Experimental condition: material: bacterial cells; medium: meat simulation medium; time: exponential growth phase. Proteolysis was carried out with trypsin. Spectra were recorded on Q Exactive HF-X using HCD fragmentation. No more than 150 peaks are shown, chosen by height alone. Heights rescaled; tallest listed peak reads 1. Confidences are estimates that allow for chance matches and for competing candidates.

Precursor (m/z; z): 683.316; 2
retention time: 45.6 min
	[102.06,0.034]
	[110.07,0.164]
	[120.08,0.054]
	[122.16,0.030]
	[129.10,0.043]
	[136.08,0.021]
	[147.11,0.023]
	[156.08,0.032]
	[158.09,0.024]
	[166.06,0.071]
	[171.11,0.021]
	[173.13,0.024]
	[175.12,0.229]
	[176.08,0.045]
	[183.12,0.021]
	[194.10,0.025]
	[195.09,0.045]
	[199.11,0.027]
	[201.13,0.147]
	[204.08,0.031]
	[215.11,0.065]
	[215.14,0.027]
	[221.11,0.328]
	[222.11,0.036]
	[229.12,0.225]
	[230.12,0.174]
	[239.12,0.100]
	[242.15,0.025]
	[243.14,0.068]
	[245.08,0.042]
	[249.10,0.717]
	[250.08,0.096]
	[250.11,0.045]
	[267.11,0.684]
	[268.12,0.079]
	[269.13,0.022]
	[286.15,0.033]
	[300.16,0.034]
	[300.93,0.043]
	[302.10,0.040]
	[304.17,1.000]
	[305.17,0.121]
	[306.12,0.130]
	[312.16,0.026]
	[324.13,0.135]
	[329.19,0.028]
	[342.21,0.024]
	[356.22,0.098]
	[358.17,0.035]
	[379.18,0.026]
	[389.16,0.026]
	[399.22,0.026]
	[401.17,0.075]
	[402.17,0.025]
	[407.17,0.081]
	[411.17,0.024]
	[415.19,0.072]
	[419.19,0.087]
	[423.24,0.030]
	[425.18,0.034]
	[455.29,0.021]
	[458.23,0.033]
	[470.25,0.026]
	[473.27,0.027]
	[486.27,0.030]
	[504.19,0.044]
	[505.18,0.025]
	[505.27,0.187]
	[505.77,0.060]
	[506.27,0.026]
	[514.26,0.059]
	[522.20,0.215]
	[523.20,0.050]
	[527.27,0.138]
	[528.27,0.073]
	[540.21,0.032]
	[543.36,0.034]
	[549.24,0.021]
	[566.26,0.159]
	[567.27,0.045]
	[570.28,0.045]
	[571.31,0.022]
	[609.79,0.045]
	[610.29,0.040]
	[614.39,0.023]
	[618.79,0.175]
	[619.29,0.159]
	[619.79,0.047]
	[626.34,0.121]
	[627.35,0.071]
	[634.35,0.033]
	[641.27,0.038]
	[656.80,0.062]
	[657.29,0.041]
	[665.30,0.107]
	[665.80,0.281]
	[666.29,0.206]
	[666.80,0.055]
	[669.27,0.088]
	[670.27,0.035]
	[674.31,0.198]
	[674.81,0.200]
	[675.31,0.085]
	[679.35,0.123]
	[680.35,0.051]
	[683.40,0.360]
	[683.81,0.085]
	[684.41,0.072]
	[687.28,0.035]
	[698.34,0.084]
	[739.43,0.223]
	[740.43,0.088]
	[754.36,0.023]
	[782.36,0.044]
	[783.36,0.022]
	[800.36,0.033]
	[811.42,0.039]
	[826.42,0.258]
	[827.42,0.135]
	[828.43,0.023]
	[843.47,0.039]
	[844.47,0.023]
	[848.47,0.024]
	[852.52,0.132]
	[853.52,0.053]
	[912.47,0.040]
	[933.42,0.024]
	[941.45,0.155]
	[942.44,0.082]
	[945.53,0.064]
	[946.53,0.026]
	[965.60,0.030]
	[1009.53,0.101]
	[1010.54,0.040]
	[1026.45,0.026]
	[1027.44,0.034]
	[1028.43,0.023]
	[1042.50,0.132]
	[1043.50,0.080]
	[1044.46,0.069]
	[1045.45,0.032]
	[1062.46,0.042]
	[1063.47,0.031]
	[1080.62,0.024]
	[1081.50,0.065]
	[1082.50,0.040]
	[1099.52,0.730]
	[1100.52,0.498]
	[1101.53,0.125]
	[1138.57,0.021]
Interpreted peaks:
304.17  y_2
1099.52  y_9
249.10  b_2-H2O
267.11  b_2
1100.52  y_9 M+1
826.42  y_6
175.12  y_1
522.20  b_5-H2O
674.81  precursor-H2O 2+ M+1
674.31  precursor-H2O 2+
618.79  y_10 2+
110.07  imm. H
566.26  y_4
619.29  y_10 2+ M+1
941.45  y_7
324.13  b_3
827.42  y_6 M+1
1042.50  y_8
306.12  b_3-H2O
1101.53  y_9 M+2
679.35  y_5
305.17  y_2 M+1
239.12  a_2
669.27  b_6-H2O
419.19  y_3
675.31  precursor-H2O 2+ M+2
942.44  y_7 M+1
407.17  b_4-H2O
1043.50  y_8 M+1
268.12  b_2 M+1
1044.46  b_9-H2O
1081.50  y_9-H2O
120.08  imm. F
680.35  y_5 M+1
523.20  b_5-H2O M+1
619.79  y_10 2+ M+2
567.27  y_4 M+1
609.79  y_10-H2O 2+
250.11  b_2-H2O M+1
195.09  internal HG
782.36  b_7-H2O
1062.46  b_9
245.08  internal DE
610.29  y_10-H2O 2+ M+1
1082.50  y_9-H2O M+1
687.28  b_6
670.27  b_6-H2O M+1
425.18  b_4
102.06  a_1
1045.45  b_9-H2O M+1
540.21  b_5
158.09  y_1-NH3
411.17  internal HGTD
828.43  y_6 M+2
783.36  b_7-H2O M+1
549.24  y_4-NH3
Possible peptides:
* EHGTDFLFDER (99%)
Mods: none | Theoretical neutral mass: 1364.5997 Da | Intensity explained: 58% | Neutral mass: 1364.617 Da